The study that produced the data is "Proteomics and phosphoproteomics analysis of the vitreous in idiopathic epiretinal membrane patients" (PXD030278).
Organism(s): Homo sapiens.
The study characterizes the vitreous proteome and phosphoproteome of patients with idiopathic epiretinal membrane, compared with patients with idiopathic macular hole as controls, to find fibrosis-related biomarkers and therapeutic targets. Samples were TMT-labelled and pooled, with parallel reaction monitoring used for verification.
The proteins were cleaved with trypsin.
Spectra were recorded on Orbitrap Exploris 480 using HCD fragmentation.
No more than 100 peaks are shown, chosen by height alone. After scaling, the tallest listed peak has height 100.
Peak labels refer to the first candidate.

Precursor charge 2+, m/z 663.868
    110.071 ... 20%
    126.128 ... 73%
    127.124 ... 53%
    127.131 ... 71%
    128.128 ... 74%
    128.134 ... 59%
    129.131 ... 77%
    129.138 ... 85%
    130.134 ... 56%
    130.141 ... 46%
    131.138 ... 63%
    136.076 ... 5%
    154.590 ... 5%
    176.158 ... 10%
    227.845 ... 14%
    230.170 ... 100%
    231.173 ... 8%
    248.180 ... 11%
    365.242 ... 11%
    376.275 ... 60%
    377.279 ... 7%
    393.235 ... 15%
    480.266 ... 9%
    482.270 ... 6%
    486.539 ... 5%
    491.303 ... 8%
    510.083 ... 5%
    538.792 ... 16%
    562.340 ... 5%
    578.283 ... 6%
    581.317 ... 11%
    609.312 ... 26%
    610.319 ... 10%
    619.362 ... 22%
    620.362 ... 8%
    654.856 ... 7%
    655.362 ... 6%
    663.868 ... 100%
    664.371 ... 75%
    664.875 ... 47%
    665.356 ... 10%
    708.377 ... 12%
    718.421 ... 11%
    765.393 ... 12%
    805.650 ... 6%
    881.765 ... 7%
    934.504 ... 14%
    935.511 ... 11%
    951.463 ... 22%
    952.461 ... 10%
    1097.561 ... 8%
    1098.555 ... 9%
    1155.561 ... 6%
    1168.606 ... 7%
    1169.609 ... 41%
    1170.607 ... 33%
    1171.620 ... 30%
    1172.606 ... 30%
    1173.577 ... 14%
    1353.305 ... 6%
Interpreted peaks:
reporter ion	126.128
reporter ion	127.124
reporter ion	127.131
reporter ion	128.128
reporter ion	128.134
reporter ion	129.131
reporter ion	129.138
reporter ion	130.134
reporter ion	130.141
reporter ion	131.138
immonium Y	136.076
tag ion	230.170
tag ion 13C	231.173
a1	365.242
y1	376.275
y1 13C	377.279
b1	393.235
b2	480.266
y2	491.303
y3	562.340
a3	581.317
b3	609.312
b3 13C	610.319
y4	619.362
y4 13C	620.362
precursor++	663.868
precursor++ 13C	664.371
precursor++ 13C2	664.875
b4	708.377
b5	765.393
y7	934.504
y7 13C	935.511
b7	951.463
b7 13C	952.461
Best match: [TMT6plex]-YSEVGADK[TMT6plex]
Certainty: very strong
PTMs: a TMT 6/10/11-plex tag on the N-terminus and a TMT 6/10/11-plex tag on K8
Calculated mass: 1325.7233 Da
Intensity explained: 79%
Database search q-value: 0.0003
From protein: Pikachurin (EGFLAM, Q63HQ2)
Residues: 72-79
Species: Homo sapiens
Neutral mass: 1325.721 Da